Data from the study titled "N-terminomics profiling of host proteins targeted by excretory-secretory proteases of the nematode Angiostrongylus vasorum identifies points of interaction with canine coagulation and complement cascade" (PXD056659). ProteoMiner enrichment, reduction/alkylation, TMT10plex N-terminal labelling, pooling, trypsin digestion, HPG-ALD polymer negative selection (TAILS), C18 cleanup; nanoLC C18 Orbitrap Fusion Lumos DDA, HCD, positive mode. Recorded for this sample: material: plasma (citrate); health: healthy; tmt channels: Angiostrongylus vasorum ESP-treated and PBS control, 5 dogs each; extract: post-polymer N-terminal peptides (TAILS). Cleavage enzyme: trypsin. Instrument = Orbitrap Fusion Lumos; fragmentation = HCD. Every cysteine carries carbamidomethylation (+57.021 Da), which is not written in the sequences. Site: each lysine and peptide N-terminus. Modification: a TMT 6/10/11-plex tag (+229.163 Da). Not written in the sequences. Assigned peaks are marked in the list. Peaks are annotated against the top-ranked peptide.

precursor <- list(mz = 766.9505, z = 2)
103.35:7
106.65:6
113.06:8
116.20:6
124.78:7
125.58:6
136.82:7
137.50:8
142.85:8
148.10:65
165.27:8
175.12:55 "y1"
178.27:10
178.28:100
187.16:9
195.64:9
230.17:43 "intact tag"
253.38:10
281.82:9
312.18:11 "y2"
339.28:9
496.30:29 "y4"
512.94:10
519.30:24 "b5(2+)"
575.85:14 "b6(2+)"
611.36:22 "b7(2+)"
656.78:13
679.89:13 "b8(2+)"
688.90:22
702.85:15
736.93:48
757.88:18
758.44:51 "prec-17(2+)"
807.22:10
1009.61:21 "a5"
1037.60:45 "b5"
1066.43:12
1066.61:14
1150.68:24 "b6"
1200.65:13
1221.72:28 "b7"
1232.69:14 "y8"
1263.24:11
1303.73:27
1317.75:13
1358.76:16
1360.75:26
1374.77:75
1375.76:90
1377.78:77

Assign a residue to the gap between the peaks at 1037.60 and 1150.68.
The interval measures 113.08 and matches leucine or isoleucine (L/I), residue mass 113.08.

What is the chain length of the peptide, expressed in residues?
9 residues long.

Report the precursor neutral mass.
Subtract 1.00728 from the m/z and multiply the result by 2: 1531.886 Da.

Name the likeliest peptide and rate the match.
1. AYKSEIAHR [95%]

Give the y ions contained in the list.
y1, y2, y4 and y8.

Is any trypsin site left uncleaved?
Missed after K3; count 1.

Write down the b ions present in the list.
b5, b6, b7 and b8.